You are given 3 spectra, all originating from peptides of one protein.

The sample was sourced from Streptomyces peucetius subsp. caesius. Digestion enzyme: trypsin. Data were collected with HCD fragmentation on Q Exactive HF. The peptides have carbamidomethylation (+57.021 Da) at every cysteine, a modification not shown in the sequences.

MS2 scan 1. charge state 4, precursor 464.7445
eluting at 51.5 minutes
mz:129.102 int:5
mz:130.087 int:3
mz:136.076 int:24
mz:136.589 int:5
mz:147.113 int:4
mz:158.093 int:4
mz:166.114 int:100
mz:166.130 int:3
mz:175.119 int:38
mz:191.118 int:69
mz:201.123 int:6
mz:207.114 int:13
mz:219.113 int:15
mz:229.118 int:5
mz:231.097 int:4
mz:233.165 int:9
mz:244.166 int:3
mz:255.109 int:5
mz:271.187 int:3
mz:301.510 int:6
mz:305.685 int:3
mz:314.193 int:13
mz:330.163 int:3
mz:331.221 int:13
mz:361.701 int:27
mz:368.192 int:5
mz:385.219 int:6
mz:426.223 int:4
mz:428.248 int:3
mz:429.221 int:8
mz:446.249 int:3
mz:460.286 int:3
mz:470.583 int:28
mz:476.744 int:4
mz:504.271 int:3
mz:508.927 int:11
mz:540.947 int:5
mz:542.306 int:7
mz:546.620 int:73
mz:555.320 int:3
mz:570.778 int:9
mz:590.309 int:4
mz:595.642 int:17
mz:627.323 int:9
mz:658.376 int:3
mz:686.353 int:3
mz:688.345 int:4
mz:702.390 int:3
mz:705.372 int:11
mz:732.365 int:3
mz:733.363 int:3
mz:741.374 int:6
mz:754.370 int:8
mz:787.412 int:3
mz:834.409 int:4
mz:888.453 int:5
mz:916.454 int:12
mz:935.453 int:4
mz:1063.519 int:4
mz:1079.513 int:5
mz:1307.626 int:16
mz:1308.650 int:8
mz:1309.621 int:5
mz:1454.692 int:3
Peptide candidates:
* AFLDRLGMTEYLDRR	very high
Peak identities: 175.12 -> y1 | 331.22 -> y2 | 166.11 -> y2++ | 446.25 -> y3 | 361.70 -> y5++ | 426.22 -> y6++ | 476.74 -> y7++ | 570.78 -> y9++ | 627.32 -> y10++ | 705.37 -> y11++ | 470.58 -> y11+++ | 508.93 -> y12+++ | 546.62 -> y13+++ | 595.64 -> y14+++ | 219.11 -> b2 | 158.09 -> y1-NH3 | 314.19 -> y2-NH3 | 542.31 -> y4-NH3 | 834.41 -> y6-NH3 | 935.45 -> y7-NH3 | 754.37 -> b13-H2O++ | 191.12 -> a2 | 201.12 -> int(LD-CO) | 229.12 -> int(LD) | 231.10 -> int(TE) | 385.22 -> int(LDR) | 136.08 -> imm(Y)

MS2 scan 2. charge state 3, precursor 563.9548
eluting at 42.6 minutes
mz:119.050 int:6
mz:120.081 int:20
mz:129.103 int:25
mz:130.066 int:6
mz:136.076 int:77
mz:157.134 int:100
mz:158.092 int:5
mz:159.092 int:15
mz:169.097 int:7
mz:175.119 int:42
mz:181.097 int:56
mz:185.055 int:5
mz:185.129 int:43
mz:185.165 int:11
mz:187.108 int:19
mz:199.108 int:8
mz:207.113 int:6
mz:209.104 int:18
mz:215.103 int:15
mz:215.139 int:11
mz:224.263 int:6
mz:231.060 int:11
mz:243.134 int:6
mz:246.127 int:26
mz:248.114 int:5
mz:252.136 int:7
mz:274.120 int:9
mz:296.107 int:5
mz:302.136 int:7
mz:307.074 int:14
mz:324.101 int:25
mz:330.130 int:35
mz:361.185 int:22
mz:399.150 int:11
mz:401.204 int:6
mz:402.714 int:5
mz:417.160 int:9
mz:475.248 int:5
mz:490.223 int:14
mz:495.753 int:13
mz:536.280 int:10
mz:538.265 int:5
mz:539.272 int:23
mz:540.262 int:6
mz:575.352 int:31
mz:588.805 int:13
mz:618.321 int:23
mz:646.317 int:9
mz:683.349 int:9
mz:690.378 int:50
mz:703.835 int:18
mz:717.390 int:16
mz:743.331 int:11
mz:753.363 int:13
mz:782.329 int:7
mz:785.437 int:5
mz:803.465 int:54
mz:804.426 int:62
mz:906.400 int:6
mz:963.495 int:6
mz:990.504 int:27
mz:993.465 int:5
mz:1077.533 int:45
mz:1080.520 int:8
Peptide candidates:
* ALVDDVSWSVKEGER	very high
Peak identities: 175.12 -> y1 | 361.19 -> y3 | 181.10 -> y3++ | 490.22 -> y4 | 618.32 -> y5 | 717.39 -> y6 | 804.43 -> y7 | 402.71 -> y7++ | 990.50 -> y8 | 495.75 -> y8++ | 1077.53 -> y9 | 539.27 -> y9++ | 588.81 -> y10++ | 646.32 -> y11++ | 703.84 -> y12++ | 753.36 -> y13++ | 185.13 -> b2 | 158.09 -> y1-NH3 | 157.13 -> a2 | 169.10 -> int(VS-H2O) | 187.11 -> int(VS) | 215.10 -> int(VD) | 231.06 -> int(DD) | 274.12 -> int(SW) | 302.14 -> int(DVS) | 330.13 -> int(VDD) | 417.16 -> int(DDVS) | 159.09 -> imm(W)

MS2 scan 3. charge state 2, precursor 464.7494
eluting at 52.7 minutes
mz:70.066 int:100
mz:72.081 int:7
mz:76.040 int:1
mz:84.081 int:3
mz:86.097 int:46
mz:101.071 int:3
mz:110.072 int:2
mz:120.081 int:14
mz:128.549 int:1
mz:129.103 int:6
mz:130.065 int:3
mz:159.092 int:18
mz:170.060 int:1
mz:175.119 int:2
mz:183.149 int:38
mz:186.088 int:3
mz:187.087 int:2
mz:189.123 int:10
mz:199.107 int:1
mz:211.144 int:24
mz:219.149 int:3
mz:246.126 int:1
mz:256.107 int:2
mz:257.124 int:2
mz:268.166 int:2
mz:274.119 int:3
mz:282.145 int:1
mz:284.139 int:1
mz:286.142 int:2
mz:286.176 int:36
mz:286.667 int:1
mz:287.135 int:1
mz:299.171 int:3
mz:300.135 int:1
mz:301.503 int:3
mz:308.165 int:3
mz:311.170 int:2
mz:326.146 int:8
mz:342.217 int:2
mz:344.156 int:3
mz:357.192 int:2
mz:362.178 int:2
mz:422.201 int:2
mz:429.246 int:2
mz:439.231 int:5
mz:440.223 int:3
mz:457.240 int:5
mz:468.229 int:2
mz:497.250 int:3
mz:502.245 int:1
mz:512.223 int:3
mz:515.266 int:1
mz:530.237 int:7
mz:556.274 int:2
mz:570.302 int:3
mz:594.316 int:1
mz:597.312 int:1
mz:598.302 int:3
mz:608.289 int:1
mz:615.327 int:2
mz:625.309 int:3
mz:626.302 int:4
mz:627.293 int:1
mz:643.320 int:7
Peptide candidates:
* WSAQGLPLG	very high
Peak identities: 76.04 -> y1 | 189.12 -> y2 | 286.18 -> y3 | 274.12 -> b2 | 530.24 -> b5 | 643.32 -> b6 | 268.17 -> y3-H2O | 256.11 -> b2-H2O | 512.22 -> b5-H2O | 625.31 -> b6-H2O | 246.13 -> a2 | 615.33 -> a6 | 183.15 -> int(LP-CO) | 186.09 -> int(QG) | 211.14 -> int(LP) | 257.12 -> int(AQG) | 287.14 -> int(SAQ) | 299.17 -> int(QGL) | 344.16 -> int(SAQG) | 70.07 -> imm(P) | 86.10 -> imm(L/I) | 101.07 -> imm(Q) | 159.09 -> imm(W)

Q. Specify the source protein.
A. ABC transporter ATP-binding protein (OGH68_07805, A0ABY6I341).

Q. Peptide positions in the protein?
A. ALVDDVSWSVKEGER (18-32), AFLDRLGMTEYLDRR (126-140), WSAQGLPLG (255-263).

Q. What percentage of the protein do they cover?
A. Coverage = 39/263 residues = 15%.